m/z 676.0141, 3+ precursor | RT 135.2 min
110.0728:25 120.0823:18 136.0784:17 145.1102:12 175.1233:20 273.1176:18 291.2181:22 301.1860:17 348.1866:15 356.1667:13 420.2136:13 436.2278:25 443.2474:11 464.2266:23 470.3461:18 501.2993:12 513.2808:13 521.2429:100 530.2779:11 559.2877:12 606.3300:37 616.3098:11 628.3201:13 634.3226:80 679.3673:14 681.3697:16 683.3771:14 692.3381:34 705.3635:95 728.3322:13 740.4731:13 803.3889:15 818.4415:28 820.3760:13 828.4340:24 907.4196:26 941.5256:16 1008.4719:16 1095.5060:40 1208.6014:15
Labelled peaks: 521.2429: b4, 705.3635: b6, 634.3226: b5, 1095.5060: y10, 606.3300: a5, 692.3381: y6, 818.4415: b7, 907.4196: y8, 436.2278: a3, 464.2266: b3, 120.0823: imm F, 273.1176: y2-NH3, 1008.4719: y9, 1208.6014: y11, 145.1102: tag ion, 616.3098: b5-H2O
Peptide call: (+144.10)-DGFGIAIISTSQGIMTDR
Match confidence: 99%
Modifications: an iTRAQ 4-plex tag on the N-terminus
Monoisotopic mass: 2025.0323 Da
Precursor mass error: -5.8 ppm
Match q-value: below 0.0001
From protein: Small ribosomal subunit protein uS8 (rpsH, B5ELZ3)
Taxon: Acidithiobacillus ferrooxidans

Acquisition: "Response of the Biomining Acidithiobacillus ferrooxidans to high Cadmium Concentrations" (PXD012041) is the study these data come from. The origin of the sample is Acidithiobacillus ferrooxidans ATCC 53993. Sample conditions: strain: ATCC 53993; material: cells; itraq mix: control (114), adapted to 100 mM CdSO4 (115), 60 min shock in 75 mM CdSO4 (116). The proteins were cleaved with trypsin. Acquired on TripleTOF 5600.